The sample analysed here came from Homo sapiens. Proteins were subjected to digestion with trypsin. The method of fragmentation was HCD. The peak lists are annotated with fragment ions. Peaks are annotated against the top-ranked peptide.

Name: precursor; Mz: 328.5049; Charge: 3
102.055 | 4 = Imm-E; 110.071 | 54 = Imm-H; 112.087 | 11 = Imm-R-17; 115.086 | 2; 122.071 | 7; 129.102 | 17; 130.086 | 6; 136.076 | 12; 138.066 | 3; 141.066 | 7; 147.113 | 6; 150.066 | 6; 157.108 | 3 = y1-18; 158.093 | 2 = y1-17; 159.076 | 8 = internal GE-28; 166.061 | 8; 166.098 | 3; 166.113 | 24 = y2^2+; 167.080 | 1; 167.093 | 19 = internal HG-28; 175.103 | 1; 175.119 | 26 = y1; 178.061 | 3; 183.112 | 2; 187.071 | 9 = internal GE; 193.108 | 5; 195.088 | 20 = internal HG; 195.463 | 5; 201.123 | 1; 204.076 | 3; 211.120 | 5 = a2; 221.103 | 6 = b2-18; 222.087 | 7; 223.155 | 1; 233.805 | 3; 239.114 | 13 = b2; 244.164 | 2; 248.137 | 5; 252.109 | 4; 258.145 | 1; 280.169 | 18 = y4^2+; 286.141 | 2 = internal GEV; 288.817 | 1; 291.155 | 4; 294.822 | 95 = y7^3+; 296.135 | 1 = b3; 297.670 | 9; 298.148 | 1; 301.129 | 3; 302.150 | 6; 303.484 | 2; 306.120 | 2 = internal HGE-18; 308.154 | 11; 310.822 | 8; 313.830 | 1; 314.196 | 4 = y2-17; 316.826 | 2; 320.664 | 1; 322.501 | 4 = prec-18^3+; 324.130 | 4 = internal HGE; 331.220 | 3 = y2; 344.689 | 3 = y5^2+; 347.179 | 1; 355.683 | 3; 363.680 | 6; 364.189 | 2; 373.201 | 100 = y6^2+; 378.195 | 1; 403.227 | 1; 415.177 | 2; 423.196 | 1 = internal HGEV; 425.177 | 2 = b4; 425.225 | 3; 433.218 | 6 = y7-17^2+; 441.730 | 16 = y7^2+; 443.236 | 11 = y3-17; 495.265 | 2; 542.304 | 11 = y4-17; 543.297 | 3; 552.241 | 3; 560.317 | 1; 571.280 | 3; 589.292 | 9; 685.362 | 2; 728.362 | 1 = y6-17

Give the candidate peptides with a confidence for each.
THGEVERR
How sure: 0.99
Competing matches: nothing close